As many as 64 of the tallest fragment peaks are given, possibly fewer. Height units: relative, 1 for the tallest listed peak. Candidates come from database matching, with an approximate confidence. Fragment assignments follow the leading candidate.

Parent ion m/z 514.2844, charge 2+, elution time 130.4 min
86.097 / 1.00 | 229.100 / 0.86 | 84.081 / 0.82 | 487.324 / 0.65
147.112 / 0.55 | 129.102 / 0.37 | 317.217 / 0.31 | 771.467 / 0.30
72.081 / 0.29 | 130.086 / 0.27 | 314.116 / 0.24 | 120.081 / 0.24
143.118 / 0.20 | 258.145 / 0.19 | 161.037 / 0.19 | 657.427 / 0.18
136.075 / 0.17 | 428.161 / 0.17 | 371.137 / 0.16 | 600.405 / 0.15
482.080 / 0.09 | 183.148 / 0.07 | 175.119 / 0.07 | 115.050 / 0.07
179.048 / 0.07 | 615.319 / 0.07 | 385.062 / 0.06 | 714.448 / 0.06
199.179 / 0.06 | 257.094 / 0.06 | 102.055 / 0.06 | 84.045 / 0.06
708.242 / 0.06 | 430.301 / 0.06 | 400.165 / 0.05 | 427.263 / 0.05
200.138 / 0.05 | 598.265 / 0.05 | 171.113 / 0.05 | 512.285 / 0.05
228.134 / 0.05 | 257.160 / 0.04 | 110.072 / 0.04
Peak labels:
m/z 86.097: immonium L/I
m/z 229.100: a2
m/z 84.081: immonium K-17
m/z 487.324: y5
m/z 147.112: y1
m/z 129.102: y1-18
m/z 317.217: y3
m/z 771.467: y9
m/z 130.086: y1-17
m/z 314.116: b3
m/z 143.118: IG-28 internal
m/z 657.427: y7
m/z 428.161: b5
m/z 371.137: b4
m/z 600.405: y6
m/z 115.050: GG internal
m/z 714.448: y8
m/z 257.094: b2
m/z 430.301: y4
m/z 400.165: a5
m/z 598.265: b7
m/z 171.113: IG internal
m/z 228.134: IGG internal
Call: C(+39.99)IGGGIGIGIK - 0.75
Observed mass: 1026.554 Da

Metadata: Peptides were produced with trypsin as the protease. Spectra were acquired on Q Exactive Plus.